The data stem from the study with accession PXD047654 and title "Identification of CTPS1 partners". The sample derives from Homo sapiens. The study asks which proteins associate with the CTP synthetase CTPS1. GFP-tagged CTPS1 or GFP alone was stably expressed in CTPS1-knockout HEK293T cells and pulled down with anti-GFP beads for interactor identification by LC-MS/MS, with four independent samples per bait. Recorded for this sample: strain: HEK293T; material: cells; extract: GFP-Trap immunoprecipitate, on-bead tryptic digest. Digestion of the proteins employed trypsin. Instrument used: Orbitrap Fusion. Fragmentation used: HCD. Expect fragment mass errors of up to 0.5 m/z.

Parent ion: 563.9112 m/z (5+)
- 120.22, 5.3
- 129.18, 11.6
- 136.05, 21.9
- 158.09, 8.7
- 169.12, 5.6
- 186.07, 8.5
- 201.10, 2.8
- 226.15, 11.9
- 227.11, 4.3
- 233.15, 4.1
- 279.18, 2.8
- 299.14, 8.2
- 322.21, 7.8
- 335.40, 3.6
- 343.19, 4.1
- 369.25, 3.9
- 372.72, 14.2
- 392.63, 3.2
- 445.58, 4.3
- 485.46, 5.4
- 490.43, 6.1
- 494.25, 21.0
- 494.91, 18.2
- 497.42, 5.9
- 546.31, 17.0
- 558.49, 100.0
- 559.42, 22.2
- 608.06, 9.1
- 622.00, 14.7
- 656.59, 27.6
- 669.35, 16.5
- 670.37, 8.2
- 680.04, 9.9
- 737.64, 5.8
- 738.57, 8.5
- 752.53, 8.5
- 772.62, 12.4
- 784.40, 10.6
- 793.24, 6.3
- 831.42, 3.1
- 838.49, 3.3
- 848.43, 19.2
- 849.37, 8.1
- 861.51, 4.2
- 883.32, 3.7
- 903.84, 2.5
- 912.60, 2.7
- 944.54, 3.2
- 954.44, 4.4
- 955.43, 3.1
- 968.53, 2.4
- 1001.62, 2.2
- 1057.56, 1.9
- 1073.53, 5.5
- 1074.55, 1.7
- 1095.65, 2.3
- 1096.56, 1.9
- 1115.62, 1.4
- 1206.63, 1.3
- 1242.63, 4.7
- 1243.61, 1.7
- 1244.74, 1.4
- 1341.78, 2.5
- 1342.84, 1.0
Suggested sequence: NALLSQNPEKFVYPVPYTTRPPRK
Confidence in the match: 0.99
Could also be: none
Calculated monoisotopic mass: 2814.5181 Da; Precursor mass error: +0.5 ppm; Matched intensity: 44%; Protein match: 55 kDa erythrocyte membrane protein (MPP1, Q00013); Location: 300-323; Organism: Homo sapiens; Order not shown by the fragments: N1-A2, L4-K10, P16-R20, P21-K24
Fragment annotation: y4 (497.42), y9 (1115.62), y9 2+ (558.49), y10 2+ (608.06), y11 2+ (656.59), b2 (186.07), b3 (299.14), b10 (1095.65), b11 (1242.63), b11 2+ (622.00), b12 (1341.78), y1-H2O (129.18), y8-NH3 (1001.62), b2-NH3 (169.12), a2 (158.09), imm F (120.22), imm Y (136.05), b10 isotope (1096.56), b11 isotope (1243.61), b12 isotope (1342.84)